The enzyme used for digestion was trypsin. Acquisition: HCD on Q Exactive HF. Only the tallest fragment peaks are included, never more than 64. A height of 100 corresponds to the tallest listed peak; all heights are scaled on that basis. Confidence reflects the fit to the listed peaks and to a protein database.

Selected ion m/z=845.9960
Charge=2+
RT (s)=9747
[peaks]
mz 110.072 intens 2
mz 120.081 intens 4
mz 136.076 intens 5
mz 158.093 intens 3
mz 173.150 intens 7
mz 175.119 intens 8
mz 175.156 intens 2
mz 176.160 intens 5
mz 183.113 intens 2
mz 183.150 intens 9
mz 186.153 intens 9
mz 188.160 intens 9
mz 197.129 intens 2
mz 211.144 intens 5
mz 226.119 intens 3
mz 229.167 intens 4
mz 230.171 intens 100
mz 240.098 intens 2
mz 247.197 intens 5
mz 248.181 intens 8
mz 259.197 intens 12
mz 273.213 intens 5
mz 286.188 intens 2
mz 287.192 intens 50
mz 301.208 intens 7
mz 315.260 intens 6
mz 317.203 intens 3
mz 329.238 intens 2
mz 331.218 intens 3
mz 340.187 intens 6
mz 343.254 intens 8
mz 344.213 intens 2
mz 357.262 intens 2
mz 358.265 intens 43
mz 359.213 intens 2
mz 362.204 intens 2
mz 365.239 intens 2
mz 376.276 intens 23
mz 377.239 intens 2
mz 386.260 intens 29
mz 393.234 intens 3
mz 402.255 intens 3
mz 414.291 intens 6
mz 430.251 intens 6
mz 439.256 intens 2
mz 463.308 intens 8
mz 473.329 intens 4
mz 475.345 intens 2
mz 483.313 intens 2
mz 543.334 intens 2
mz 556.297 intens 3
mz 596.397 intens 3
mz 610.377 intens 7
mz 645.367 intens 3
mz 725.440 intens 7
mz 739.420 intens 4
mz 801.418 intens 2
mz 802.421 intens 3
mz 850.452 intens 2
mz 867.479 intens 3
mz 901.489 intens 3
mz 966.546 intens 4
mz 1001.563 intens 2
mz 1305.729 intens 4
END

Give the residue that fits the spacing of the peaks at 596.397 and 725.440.
The gap equals 129.043 and corresponds to glutamate (E), which has a residue mass of 129.043.

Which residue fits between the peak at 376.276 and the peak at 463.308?
That is a gap of 87.032, so it matches serine (S) (residue mass 87.032).

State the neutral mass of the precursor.
That works out to 1689.977 Da: (m/z − 1.00728) × 2.

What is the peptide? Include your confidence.
[TMT6plex]-GVPIEVQEFSK[TMT6plex]
Estimated confidence: 99%

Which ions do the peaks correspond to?
immonium F at 120.081, internal-PI-28 at 183.150, internal-VP at 197.129, internal-PI at 211.144, whole tag at 230.171, a1 at 259.197, b1 at 287.192, internal-PIE at 340.187, a2 at 358.265, y1 at 376.276, b2 at 386.260, internal-VPIE at 439.256, y2 at 463.308, b3 at 483.313, b4 at 596.397, y3 at 610.377, b5 at 725.440, y4 at 739.420, y5-17 at 850.452, y5 at 867.479, y6 at 966.546, y9 at 1305.729

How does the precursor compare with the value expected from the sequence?
The theoretical m/z is 845.9926, which gives an error of +4.0 ppm.

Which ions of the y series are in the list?
y1, y2, y3, y4, y5, y6 and y9.